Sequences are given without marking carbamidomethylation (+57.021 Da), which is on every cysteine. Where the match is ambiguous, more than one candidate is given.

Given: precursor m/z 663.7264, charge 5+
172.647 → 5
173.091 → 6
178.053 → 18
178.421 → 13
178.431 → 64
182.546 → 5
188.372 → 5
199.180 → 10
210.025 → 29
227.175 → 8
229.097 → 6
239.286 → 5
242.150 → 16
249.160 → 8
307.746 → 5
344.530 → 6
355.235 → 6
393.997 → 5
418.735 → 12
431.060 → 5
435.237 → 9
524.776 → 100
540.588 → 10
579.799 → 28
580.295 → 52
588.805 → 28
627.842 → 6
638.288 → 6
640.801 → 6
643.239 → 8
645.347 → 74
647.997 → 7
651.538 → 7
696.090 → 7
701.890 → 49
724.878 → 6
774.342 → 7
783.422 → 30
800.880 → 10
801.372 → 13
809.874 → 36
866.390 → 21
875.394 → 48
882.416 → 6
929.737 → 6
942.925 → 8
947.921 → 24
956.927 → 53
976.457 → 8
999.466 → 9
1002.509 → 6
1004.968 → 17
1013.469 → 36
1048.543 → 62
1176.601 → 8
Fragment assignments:
435.24  y3
418.74  y7++
1048.54  y9
524.78  y9++
1176.60  y10
588.81  y10++
645.35  y11++
701.89  y12++
783.42  y13++
774.34  b6
809.87  b14++
875.39  b15++
956.93  b16++
638.29  b16+++
1013.47  b17++
579.80  y10-H2O++
580.30  y10-NH3++
643.24  b5-H2O
866.39  b15-H2O++
947.92  b16-H2O++
199.18  internal II-CO
227.18  internal II
242.15  internal IQ
355.24  internal LIQ
Rank 1: ECEEIIRKGGETSEMYLIQPDSSVKPYR 90%
Formula: C142H228N38O49S2; Monoisotopic mass: 3313.5959 Da; Precursor mass error: -0.1 ppm; Bond coverage: 9 of 27; Protein match: Fibrinogen beta chain (FGB, P02675); Location: 240-267; Taxon: Homo sapiens; Order not shown by the fragments: E1-I6, R7-E14, P20-D21, S22-K25, P26-R28

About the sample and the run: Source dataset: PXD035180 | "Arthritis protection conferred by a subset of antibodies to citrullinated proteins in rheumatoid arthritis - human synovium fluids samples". The sample was taken from Homo sapiens. Sample conditions: material: synovial fluid, immunoprecipitated; clinical group: rheumatoid arthritis. The protein sample was treated with trypsin for digestion. Spectra were acquired by HCD fragmentation; the instrument was Orbitrap Fusion Lumos.